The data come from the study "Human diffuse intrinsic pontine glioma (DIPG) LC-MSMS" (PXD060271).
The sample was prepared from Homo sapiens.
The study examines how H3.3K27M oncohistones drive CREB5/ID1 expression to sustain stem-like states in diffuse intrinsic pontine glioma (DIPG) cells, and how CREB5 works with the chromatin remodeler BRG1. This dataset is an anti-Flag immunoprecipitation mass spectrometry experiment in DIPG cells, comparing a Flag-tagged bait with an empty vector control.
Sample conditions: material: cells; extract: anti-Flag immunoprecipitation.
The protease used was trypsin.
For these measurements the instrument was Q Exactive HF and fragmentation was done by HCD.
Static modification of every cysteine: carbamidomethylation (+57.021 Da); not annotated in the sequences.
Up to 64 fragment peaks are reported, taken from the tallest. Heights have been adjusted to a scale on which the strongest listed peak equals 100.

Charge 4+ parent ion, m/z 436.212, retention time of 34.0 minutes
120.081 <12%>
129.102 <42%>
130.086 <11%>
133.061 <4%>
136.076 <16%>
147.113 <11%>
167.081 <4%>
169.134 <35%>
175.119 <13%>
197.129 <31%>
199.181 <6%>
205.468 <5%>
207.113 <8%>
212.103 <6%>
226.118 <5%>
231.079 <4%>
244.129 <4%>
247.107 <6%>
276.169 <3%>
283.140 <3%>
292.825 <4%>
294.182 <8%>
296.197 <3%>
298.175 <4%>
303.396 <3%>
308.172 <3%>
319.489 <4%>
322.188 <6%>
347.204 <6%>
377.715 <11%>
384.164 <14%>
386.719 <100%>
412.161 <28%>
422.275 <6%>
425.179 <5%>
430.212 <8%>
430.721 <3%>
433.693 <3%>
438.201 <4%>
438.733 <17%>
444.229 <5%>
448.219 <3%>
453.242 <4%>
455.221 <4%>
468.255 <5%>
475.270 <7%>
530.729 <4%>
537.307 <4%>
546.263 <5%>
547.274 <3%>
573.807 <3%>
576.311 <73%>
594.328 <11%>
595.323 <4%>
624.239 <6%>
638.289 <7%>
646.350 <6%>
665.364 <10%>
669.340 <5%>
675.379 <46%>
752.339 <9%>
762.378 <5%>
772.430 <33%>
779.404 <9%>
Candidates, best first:
  (pyro)-EYHPDKNPNAGDKFK (favoured)
Identified fragments: 576.311 is y5-H2O, 129.102 is y1-H2O, 412.161 is b3, 438.733 is y8 2+, 136.076 is Imm-Y, 384.164 is a3, 120.081 is Imm-F, 147.113 is y1, 130.086 is y1-NH3, 594.328 is y5, 665.364 is y6, 752.339 is b6, 779.404 is y7, 430.212 is y8-NH3 2+, 294.182 is y2, 624.239 is b5, 422.275 is y3, 247.107 is a2, 762.378 is y7-NH3, 425.179 is b7-NH3 2+, 444.229 is y12 3+, 530.729 is b9-NH3 2+, 537.307 is y4, 292.825 is y8 3+, 283.140 is int. PNA, 448.219 is int. GDKF, 276.169 is y2-H2O, 433.693 is b7 2+